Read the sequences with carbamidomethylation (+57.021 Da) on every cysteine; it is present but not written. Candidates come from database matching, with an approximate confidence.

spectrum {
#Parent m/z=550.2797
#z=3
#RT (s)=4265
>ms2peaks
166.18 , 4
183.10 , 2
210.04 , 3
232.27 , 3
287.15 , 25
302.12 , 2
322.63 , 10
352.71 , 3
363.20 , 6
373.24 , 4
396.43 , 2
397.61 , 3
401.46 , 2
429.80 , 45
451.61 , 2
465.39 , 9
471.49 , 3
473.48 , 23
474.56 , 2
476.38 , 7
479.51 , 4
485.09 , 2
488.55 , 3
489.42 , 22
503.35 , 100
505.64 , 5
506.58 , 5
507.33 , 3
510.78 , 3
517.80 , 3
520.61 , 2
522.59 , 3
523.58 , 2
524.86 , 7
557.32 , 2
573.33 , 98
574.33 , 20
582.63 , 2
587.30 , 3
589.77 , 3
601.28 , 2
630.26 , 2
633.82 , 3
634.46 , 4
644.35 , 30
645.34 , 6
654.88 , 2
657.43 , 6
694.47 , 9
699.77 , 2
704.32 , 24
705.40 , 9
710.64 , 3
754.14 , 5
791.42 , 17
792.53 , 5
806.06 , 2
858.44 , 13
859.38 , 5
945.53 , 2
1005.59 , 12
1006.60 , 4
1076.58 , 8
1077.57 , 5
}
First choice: MCPPGTTLM(ox)LISRR
Probability: 60%
Could also be: none close
Measured neutral mass: 1647.817 Da
Annotated peaks: b6(2+) or y5(2+) at 322.63 | b7(2+) at 373.24 | b8(2+) at 429.80 | y8(2+) or b9(2+) at 503.35 | y10-18(2+) at 573.33 | y5 or b6 at 644.35 | y6 at 791.42 | y6 13C at 792.53 | b8 at 858.44 | b8 13C at 859.38 | y8 or b9 at 1005.59

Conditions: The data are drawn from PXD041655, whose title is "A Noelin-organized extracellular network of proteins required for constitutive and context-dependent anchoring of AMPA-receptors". The study covers Mus musculus and Rattus norvegicus. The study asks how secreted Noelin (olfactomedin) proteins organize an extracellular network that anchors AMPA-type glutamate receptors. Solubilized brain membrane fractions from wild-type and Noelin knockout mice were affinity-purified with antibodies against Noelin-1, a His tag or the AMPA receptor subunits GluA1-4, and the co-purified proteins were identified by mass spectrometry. Recorded for this sample: method: Orbitrap Elite, nanoLC-MS/MS, CID top-10, positive; genotype: wild type; treatment: affinity purification with anti-GluA1-4 antibody mix. The protein sample was treated with trypsin for digestion. Fragmented by CID. Fragment tolerance: 0.5 m/z.